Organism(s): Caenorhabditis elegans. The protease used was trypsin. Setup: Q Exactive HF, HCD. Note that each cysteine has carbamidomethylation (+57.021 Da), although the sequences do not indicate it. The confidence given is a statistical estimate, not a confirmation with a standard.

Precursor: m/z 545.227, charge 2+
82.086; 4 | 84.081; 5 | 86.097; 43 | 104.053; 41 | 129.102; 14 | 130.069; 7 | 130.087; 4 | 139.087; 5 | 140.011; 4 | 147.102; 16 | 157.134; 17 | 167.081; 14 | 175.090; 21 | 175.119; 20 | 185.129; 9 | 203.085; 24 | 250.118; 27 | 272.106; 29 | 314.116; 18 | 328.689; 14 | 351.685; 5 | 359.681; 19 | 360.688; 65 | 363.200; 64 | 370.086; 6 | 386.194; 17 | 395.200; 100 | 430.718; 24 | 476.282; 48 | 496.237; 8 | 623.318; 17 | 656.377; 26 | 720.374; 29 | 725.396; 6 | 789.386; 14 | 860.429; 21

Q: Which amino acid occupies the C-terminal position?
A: Arginine (R).

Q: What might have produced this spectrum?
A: MAS(ph)PM(ox)STLR
Confidence: near certain
Other possibilities: none

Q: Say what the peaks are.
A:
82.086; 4 [?] | 84.081; 5 [?] | 86.097; 43 [immonium L/I] | 104.053; 41 [immonium M] | 129.102; 14 [?] | 130.069; 7 [?] | 130.087; 4 [?] | 139.087; 5 [?] | 140.011; 4 [?] | 147.102; 16 [?] | 157.134; 17 [?] | 167.081; 14 [?] | 175.090; 21 [a2] | 175.119; 20 [y1] | 185.129; 9 [?] | 203.085; 24 [b2] | 250.118; 27 [?] | 272.106; 29 [b3-H3PO4] | 314.116; 18 [?] | 328.689; 14 [y6-CH4SO^2] | 351.685; 5 [y6-H2O^2] | 359.681; 19 [?] | 360.688; 65 [y6^2] | 363.200; 64 [?] | 370.086; 6 [b3] | 386.194; 17 [?] | 395.200; 100 [y7-H3PO4^2] | 430.718; 24 [y8-H3PO4^2] | 476.282; 48 [y4] | 496.237; 8 [precursor-H3PO4^2] | 623.318; 17 [y5] | 656.377; 26 [y6-CH4SO] | 720.374; 29 [y6] | 725.396; 6 [?] | 789.386; 14 [y7-H3PO4] | 860.429; 21 [y8-H3PO4]

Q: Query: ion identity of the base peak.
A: m/z 395.200 represents y7-H3PO4^2, namely the last 7 residues (SPMSTLR), charge 2+ after loss of phosphoric acid.